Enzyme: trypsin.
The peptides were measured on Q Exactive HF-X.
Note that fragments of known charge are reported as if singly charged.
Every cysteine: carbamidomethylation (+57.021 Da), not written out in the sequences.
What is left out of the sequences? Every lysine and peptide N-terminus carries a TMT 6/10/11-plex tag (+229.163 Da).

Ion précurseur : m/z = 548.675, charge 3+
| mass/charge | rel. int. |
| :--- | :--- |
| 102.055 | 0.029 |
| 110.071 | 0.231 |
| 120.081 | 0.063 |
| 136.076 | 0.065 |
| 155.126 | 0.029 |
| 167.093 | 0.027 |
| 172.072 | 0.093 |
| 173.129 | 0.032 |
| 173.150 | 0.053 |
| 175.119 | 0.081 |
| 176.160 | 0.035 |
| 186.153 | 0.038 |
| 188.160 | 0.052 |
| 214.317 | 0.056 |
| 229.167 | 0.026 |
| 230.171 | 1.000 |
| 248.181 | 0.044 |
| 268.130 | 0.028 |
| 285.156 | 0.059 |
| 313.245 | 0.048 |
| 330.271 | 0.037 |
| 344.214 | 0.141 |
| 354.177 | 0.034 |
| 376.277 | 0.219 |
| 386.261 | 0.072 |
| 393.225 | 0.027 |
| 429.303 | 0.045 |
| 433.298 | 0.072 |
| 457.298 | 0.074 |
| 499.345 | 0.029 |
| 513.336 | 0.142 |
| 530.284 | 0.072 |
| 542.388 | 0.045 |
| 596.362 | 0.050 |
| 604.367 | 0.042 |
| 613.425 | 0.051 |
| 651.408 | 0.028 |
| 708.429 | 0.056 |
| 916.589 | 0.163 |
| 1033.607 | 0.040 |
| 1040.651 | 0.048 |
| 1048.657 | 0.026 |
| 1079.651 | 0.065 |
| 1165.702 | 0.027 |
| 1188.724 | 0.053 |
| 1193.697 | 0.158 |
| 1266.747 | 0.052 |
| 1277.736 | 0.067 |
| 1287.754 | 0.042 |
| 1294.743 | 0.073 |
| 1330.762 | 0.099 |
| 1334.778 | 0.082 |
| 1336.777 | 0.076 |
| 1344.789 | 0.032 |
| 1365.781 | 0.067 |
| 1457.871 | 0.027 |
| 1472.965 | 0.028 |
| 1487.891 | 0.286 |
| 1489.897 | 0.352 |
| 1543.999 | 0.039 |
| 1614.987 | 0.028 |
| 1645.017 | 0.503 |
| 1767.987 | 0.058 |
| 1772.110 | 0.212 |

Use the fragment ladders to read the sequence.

Charge 3+ and m/z 548.675 put the neutral mass of the precursor at 1643.003 Da.

y ions in order from the C-terminus, measured from water plus a proton (19.018):
y1 376.277: +357.259 = K(+229.16)
y2 433.298: +57.021 = G
y3 596.362: +163.064 = Y
y5 1040.651: +444.289 = a gap (could be K(+229.16) + S, in either order)
Going from the last y ion to the whole peptide (MH+): 603.36 = residues not identified by this step

Reading from the N-terminal end, the b series starts at a proton (1.007):
b1 344.214: +343.207 = N with the terminal +229.16
b2 457.298: +113.084 = L/I
b3 604.367: +147.069 = F
b5 1048.657: +444.290 = a gap (could be K(+229.16) + S, in either order)
Between the last b ion and the whole peptide (MH+ - H2O): 577.34 = residues not identified by this step

That gives NLF<444.290>YGK; these steps do not settle the rest. Mass does not tell L from I, so L stands for either.

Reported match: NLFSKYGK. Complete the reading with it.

SK[+229.1629] accounts for the 444.290 gap (calc. 444.290).
Calculated mass 1643.002 Da; observed 1643.003 Da.

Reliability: 0.99
Annotated peaks:
- 120.081: immonium F
- 136.076: immonium Y
- 230.171: intact tag
- 344.214: b1
- 376.277: y1
- 429.303: a2
- 433.298: y2
- 457.298: b2
- 596.362: y3
- 604.367: b3
- 1040.651: y5
- 1048.657: b5